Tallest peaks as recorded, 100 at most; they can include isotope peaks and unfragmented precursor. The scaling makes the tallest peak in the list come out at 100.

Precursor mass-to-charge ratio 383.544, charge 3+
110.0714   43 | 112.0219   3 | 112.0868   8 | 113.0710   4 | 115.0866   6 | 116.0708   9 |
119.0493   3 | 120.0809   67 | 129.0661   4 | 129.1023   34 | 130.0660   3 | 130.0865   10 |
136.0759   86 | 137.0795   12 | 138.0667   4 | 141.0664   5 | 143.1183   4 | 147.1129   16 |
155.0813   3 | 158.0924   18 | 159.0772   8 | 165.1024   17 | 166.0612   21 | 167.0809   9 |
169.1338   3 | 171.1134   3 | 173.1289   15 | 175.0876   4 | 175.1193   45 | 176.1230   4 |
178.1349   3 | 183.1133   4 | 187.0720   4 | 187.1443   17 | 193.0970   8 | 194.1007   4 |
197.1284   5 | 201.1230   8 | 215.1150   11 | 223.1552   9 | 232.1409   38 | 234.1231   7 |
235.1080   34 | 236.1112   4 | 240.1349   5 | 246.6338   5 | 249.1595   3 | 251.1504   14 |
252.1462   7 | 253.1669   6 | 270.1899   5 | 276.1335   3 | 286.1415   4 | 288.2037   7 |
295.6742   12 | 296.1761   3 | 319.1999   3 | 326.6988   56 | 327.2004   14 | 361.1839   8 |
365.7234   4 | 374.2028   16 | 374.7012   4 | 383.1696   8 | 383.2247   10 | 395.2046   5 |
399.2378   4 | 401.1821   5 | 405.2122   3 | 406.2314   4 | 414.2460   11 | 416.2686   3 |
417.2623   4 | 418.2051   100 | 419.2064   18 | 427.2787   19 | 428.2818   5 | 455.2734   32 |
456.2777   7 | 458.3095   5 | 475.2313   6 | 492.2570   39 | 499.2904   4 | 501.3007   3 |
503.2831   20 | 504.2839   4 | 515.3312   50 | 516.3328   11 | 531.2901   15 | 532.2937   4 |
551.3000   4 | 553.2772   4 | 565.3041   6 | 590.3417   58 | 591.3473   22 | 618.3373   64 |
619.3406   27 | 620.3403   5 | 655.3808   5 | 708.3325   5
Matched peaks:
175.1193,y1 +R
232.1409,y2 +G
361.1839,y3 +E
418.2051,y4 +G
531.2901,y5 +I
270.1899,b2 +LR
455.2734,b5 +GGA
618.3373,b6 +Y
158.0924,y1-NH3
215.1150,y2-NH3
401.1821,y4-NH3
253.1669,b2-NH3
427.2787,a5
590.3417,a6
405.2122,GAYI internal
112.0868,R-NH3 immonium
136.0759,Y immonium
137.0795,Y immonium isotope
176.1230,y1 isotope
419.2064,y4 isotope
428.2818,a5 isotope
456.2777,b5 isotope
532.2937,y5 isotope
591.3473,a6 isotope
619.3406,b6 isotope
620.3403,b6 2nd isotope
Peptide call: LRGGAYIGEGR
Certainty: high, 99%
Source protein: Lysyl oxidase homolog 2 (LOXL2, Q9Y4K0)
Taxon: Homo sapiens
Measured neutral mass: 1147.610 Da

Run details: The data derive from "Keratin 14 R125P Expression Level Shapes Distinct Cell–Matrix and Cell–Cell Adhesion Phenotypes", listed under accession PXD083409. Species sampled: Homo sapiens. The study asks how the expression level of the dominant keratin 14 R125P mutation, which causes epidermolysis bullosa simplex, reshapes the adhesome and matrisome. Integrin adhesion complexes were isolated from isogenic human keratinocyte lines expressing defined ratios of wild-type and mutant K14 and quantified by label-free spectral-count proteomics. Sample conditions: material: integrin adhesion complexes from keratinocytes; time: 72 h culture; extract: DTBP-crosslinked integrin adhesion complex isolation, in-gel trypsin digestion. For digestion, trypsin was used. For these measurements the instrument was Q Exactive HF.